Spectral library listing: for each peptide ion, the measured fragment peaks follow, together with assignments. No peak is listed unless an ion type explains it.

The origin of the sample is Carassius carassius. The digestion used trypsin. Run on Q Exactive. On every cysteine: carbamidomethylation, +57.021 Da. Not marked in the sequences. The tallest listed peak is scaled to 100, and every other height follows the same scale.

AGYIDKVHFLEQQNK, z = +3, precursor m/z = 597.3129
  (1385.708,100) = y11
  (1498.800,65) = y12
  (759.390,43) = y6
  (906.457,40) = y7
  (1043.528,28) = y8
  (646.318,24) = y5
  (831.443,14) = y13++
  (859.947,13) = y14++
  (292.130,13) = b3
  (261.158,10) = y2
ID confidence: very high, 99%

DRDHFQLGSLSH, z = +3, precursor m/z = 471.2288
  (524.220,100) = b4
  (799.348,72) = b6
  (156.076,51) = y1
  (500.245,40) = y5
  (243.108,32) = y2
  (671.293,29) = b5
  (387.161,29) = b3
  (613.326,17) = y6
  (336.148,13) = b5++
  (225.097,12) = y2-H2O
  (496.223,10) = a4
  (485.231,8) = b8++
ID confidence: very high, 99%